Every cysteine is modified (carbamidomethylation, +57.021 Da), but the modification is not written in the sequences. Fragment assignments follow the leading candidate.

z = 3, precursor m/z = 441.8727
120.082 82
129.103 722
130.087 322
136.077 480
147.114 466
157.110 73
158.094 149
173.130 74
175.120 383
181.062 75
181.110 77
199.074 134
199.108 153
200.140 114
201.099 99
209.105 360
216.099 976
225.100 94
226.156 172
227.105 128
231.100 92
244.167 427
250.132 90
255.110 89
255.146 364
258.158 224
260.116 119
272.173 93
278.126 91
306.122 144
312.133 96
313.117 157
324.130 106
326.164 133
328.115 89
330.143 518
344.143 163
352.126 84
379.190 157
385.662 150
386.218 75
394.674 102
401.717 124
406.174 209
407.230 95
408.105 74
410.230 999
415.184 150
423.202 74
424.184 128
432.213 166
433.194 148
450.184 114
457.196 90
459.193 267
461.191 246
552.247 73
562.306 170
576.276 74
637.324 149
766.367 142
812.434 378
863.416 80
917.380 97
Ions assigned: y1 +K 147.11, y2 +P 244.17, y3 +Y 407.23, y5 +TE 637.32, y6 +E 766.37, y7 +P 863.42, y7++ 432.21, b2 +HA 209.11, b3 +S[Formyl] 324.13, b4 +H 461.19, b4++ 231.10, b6++ +PE 344.14, b7++ +T 394.67, b8 +E 917.38, b8++ 459.19, y1-H2O 129.10, y1-NH3 130.09, y2-H2O 226.16, y7-H2O++ 423.20, b3-H2O 306.12, b7-H2O++ 385.66, b8-H2O++ 450.18, a2 181.11, a4 433.19, internal PETE 457.20, imm. Y 136.08
Proposed peptide: HAS[Formyl]HPETEYPK
Reliability: 85%
Error: +5.4 ppm
Share of listed intensity explained: 43%
Backbone bonds with an ion: 9 of 10
Neutral mass: 1322.596 Da

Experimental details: The sample was obtained from Arabidopsis thaliana. Recorded for this sample: strain: Col-0; genotype: wild type; material: seedlings (cotyledons); treatment: lincomycin; time: 6 days after sowing; extract: soluble protein fraction. Proteins were digested with trypsin. Data acquired on Q Exactive.